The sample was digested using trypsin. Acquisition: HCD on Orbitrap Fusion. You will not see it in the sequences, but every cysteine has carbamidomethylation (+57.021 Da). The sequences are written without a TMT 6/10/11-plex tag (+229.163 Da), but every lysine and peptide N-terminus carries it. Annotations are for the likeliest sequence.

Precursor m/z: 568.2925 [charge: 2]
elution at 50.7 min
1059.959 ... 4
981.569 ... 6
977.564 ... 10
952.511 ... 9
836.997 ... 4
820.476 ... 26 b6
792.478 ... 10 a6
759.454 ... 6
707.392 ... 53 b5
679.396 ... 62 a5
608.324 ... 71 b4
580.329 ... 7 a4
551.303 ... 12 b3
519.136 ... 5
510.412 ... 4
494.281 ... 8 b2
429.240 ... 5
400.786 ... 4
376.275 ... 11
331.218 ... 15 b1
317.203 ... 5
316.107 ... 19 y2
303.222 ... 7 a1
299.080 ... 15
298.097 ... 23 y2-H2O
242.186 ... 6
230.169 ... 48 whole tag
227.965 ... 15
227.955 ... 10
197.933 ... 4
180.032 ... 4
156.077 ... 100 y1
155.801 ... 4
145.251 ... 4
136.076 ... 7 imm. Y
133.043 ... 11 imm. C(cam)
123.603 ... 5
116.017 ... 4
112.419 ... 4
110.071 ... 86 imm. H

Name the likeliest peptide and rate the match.
TYGGVLCH (99%)